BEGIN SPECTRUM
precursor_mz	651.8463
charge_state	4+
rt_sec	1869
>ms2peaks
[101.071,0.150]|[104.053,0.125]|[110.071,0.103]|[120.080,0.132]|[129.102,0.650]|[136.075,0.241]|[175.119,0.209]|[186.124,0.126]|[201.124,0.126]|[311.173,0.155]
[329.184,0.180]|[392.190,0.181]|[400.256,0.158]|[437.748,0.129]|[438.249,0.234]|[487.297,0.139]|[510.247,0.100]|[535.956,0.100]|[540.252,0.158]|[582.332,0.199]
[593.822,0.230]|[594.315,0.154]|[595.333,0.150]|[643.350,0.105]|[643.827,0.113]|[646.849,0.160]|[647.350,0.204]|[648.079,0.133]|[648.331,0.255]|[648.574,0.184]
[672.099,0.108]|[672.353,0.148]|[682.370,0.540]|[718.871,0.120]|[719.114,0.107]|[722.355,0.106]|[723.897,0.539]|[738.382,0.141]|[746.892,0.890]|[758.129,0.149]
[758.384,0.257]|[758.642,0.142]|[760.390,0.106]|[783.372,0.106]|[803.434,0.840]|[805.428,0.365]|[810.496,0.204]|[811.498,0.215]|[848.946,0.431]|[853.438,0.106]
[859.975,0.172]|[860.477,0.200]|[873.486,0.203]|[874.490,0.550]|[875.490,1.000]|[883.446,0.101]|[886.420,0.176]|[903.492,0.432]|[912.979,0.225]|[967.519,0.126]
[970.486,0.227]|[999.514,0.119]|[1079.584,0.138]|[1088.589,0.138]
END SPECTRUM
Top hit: VKEDQAQSLLEAELKYDRELAR - 90%
Modifications: none; Monoisotopic mass: 2603.3555 Da; Precursor mass error: +0.2 ppm; Backbone bonds with an ion: 9 of 21; Protein match: UvrABC system protein A (Amuc_2176, B2UPV5); Location: 1254-1275; Order taken from the database: V1-A6, L14-A21
Peaks accounted for:
y12²⁺	746.892
y13²⁺	803.434
y11²⁺	682.370
y15²⁺	903.492
b12-NH3²⁺	648.331
immonium Y	136.075
y1	175.119
p-H2O⁴⁺	647.350
y14²⁺ M+1	860.477
y9²⁺	582.332
internal QSL	329.184
b8	886.420
y14²⁺	859.975
y10²⁺	646.849
internal QSL-H2O	311.173
immonium Q	101.071
y12-NH3²⁺	738.382
y16²⁺	967.519
b9	999.514
y13³⁺	535.956

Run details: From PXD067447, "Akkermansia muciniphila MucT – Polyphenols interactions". Origin (species): Akkermansia muciniphila ATCC BAA-835. Recorded for this sample: strain: MucT (ATCC BAA-835); material: cells; medium: basal medium; treatment: vehicle control; time: 12 h. Proteolytic enzyme: trypsin. Run on Orbitrap Exploris 480, fragmented with HCD.